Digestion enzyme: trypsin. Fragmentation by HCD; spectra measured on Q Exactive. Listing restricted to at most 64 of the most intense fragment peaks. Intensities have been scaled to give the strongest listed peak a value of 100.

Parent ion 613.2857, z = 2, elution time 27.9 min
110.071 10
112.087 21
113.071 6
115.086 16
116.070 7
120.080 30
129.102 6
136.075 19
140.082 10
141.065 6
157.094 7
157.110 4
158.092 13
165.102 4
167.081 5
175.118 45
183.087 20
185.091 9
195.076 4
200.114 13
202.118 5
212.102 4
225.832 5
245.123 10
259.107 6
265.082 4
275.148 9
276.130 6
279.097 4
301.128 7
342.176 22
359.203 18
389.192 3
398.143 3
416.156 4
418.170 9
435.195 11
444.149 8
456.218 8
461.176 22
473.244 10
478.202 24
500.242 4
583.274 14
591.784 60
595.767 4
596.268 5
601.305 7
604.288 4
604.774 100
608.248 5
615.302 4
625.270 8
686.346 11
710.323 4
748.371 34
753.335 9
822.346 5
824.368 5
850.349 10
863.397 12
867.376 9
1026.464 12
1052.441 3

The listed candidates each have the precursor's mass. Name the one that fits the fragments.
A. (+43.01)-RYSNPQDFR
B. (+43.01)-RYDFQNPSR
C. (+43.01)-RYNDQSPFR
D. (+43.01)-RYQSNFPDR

The answer is (+43.01)-RYDFQNPSR, option B. The matched b and y ions number 4 for A, 12 for B, 4 for C and 4 for D.

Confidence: strong
Peak identities: 175.118 y1+; 359.203 y3+; 473.244 y4+; 601.305 y5+; 748.371 y6+; 863.397 y7+; 1026.464 y8+; 200.114 b1+; 478.202 b3+; 625.270 b4+; 753.335 b5+; 867.376 b6+; 157.110 y1-H2O+; 158.092 y1-NH3+; 245.123 y2-NH3+; 342.176 y3-NH3+; 456.218 y4-NH3+; 461.176 b3-NH3+; 608.248 b4-NH3+; 850.349 b6-NH3+; 604.288 prec-H2O++; 604.774 prec-NH3++; 167.081 internal-PS-H2O; 185.091 internal-PS; 212.102 internal-NP; 279.097 internal-YD; 112.087 Imm-R-NH3; 120.080 Imm-F; 136.075 Imm-Y